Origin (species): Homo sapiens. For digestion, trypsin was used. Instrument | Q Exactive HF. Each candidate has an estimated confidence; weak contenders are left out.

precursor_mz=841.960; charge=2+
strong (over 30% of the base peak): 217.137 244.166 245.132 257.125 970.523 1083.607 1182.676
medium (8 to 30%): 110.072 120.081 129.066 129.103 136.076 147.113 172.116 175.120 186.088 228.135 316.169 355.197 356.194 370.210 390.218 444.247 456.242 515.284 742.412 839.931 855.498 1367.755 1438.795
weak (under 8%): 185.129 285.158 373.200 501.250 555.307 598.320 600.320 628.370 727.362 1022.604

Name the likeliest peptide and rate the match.
#1 MIAGQVLDINLAAEPK, 99%

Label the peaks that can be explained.
129.066 (internal AG), 129.103 (y1-H2O), 147.113 (y1), 185.129 (internal IA), 186.088 (internal GQ), 217.137 (a2), 228.135 (internal QV), 244.166 (y2), 245.132 (b2), 257.125 (internal AGQ), 285.158 (internal GQV), 316.169 (b3), 355.197 (y3-H2O), 356.194 (internal AGQV), 370.210 (internal IAGQ), 444.247 (y4), 501.250 (b5), 515.284 (y5), 600.320 (b6), 628.370 (y6), 742.412 (y7), 855.498 (y8), 970.523 (y9), 1083.607 (y10), 1182.676 (y11), 1367.755 (y13), 1438.795 (y14)

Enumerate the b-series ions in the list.
b2, b3, b5 and b6.

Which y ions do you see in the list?
y1, y2, y4, y5, y6, y7, y8, y9, y10, y11, y13 and y14.

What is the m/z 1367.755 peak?
m/z: 1367.755 | Ion: y13 | Description: the last 13 residues (GQVLDINLAAEPK), charge 1+